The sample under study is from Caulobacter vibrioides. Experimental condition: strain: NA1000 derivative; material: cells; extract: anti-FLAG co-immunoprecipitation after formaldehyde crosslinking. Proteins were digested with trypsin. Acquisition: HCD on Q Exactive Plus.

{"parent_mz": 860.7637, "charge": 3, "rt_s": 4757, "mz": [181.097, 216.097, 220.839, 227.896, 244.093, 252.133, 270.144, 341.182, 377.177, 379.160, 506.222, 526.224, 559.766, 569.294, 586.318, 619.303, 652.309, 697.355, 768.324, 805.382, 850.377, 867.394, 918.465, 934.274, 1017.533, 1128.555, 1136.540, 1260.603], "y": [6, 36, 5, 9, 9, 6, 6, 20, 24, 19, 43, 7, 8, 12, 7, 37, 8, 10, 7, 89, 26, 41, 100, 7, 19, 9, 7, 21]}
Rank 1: TNYFQNVPTAALDQVLWLESDR [0.99]
Modifications: none | Calculated monoisotopic mass: 2579.2656 Da | Precursor mass error: +1.4 ppm | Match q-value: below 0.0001 | Taxon: Caulobacter vibrioides | Stretches of unproven order: T1-N2, Q5-N6, P8-A10, A11-Q14, S20-R22
Fragment ions:
b2: 216.097
internal-DQ: 244.093
internal-PTA-H2O: 252.133
internal-PTA: 270.144
internal-PTAA: 341.182
y3: 377.177
b3: 379.160
y4: 506.222
b4: 526.224
internal-PTAALD: 569.294
y5: 619.303
b6: 768.324
y6: 805.382
b7-NH3: 850.377
b7: 867.394
y7: 918.465
y8: 1017.533
y9-NH3: 1128.555
b10: 1136.540